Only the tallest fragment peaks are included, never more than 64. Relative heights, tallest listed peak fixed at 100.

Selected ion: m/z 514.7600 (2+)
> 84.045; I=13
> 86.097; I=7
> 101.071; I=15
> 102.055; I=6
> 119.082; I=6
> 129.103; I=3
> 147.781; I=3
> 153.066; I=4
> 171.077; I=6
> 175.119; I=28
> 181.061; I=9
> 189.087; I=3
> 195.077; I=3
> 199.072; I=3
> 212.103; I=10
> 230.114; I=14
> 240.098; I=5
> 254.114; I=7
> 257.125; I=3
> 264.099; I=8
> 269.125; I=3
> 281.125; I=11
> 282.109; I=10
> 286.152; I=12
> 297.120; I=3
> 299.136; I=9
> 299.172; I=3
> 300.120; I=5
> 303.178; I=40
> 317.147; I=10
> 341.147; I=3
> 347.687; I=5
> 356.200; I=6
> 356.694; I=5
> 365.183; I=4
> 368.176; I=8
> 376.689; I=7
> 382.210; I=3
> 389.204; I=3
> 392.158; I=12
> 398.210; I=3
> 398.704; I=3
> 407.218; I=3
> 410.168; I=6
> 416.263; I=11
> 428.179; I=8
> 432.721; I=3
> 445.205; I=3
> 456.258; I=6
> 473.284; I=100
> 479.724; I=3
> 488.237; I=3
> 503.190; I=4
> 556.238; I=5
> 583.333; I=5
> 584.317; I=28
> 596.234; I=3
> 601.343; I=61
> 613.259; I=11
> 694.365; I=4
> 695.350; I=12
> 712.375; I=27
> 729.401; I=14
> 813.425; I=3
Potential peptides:
- [Glu->pyro-Glu]-ESTQQGIQR (0.99)
PTMs: cyclisation to pyroglutamate on the N-terminus
Bonds covered: 7 of 8
Order not fixed by the main ion series: E1-S2
What each peak is: {"84.045": "a1", "86.097": "L/I immonium", "101.071": "Q immonium", "102.055": "E immonium", "171.077": "a2", "175.119": "y1", "181.061": "b2-H2O", "189.087": "internal ST", "199.072": "b2", "212.103": "internal TQ-H2O", "230.114": "internal TQ", "257.125": "internal QQ", "282.109": "b3-H2O", "286.152": "y2-NH3", "299.136": "internal STQ-H2O", "299.172": "internal QGI", "300.120": "b3", "303.178": "y2", "317.147": "internal STQ", "356.694": "y6-NH3^2+", "407.218": "y7-NH3^2+", "410.168": "b4-H2O", "416.263": "y3", "428.179": "b4", "445.205": "internal STQQ", "456.258": "y4-NH3", "473.284": "y4", "556.238": "b5", "584.317": "y5-NH3", "596.234": "b6-NH3", "601.343": "y5", "613.259": "b6", "712.375": "y6-NH3", "729.401": "y6", "813.425": "y7-NH3"}

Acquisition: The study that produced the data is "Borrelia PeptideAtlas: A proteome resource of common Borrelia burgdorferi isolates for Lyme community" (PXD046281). The biological source of the sample is Borreliella burgdorferi. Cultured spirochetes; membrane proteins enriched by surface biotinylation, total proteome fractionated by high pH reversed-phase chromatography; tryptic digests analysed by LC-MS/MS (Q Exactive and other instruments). Sample conditions: run type: fraction series; strain: B31-5A4; extract: total proteome, high pH reversed-phase fractionation; fraction: fraction 3.